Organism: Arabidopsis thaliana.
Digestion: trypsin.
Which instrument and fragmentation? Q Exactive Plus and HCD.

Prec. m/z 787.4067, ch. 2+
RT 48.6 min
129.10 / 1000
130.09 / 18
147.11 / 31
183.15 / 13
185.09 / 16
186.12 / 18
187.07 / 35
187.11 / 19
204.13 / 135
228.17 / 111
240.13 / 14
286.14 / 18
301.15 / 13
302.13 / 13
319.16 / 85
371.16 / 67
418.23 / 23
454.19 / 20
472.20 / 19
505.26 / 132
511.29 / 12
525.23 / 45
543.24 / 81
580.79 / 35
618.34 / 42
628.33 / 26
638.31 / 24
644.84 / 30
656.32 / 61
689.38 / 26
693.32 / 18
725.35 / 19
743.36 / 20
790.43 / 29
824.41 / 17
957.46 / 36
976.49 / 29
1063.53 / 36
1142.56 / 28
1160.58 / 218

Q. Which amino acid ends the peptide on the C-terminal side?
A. It is lysine (K).

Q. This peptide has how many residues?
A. A total of 16 residues.

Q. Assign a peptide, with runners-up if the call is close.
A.
* ADVKPSGETAISVDGK (prob. 0.99)

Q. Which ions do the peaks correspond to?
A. 129.10 [y1-H2O], 130.09 [y1-NH3], 147.11 [y1], 185.09 [int(PS)], 186.12 [y2-H2O], 187.07 [b2], 187.11 [y2-NH3], 204.13 [y2], 228.17 [int(VK)], 286.14 [b3], 301.15 [y3-H2O], 302.13 [y3-NH3], 319.16 [y3], 371.16 [int(PSGE)], 418.23 [y4], 505.26 [y5], 511.29 [b5], 543.24 [int(PSGETA)], 580.79 [y12++], 618.34 [y6], 628.33 [b13++], 638.31 [b7-NH3], 644.84 [y13++], 689.38 [y7], 790.43 [y8], 976.49 [y10], 1063.53 [y11], 1142.56 [y12-H2O], 1160.58 [y12]

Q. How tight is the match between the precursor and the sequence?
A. The error is -0.4 ppm relative to the theoretical m/z of 787.4070.

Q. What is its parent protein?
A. Glyceraldehyde-3-phosphate dehydrogenase GAPA1, chloroplastic (GAPA1, P25856), residues 117 to 132; number of other genes with the same peptide: 1.